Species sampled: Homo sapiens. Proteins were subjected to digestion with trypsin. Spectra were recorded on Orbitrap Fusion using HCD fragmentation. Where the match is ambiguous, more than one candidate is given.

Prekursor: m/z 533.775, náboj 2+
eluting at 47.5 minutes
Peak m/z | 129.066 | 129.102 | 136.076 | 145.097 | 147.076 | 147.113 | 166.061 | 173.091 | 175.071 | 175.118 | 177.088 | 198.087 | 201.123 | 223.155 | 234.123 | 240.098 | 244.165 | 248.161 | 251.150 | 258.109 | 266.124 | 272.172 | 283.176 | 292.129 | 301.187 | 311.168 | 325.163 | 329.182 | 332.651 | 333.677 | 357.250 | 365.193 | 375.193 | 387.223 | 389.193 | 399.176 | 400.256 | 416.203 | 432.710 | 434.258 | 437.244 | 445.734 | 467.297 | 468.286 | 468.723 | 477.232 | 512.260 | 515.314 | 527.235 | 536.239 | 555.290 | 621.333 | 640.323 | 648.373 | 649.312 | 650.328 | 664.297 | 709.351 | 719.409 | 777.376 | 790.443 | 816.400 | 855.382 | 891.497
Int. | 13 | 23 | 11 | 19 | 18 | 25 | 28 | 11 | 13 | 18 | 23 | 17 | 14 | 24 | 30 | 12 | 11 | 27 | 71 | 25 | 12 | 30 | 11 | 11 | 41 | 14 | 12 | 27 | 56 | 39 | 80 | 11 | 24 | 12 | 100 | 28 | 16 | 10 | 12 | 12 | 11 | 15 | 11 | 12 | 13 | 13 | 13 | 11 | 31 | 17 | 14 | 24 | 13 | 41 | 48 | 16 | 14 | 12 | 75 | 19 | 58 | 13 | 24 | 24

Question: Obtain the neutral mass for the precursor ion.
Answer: A neutral mass of 1065.535 Da follows from (m/z − 1.00728) × 2.

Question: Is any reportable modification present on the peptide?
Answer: No, none.

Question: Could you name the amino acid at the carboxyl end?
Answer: A, that is, alanine.

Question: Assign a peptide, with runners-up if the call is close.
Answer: LHNFHQLSA - 99%

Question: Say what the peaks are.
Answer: y2 177.088, a2 223.155, b2 251.150, internal QLS-18 311.168, b5^2 325.163, internal QLS 329.182, b3 365.193, b6^2 389.193, internal HNF 399.176, b7^2 445.734, y8-17^2 468.723, y8^2 477.232, b4 512.260, internal NFHQ 527.235, internal HNFH 536.239, y5 555.290, b5 649.312, b6 777.376, y7 816.400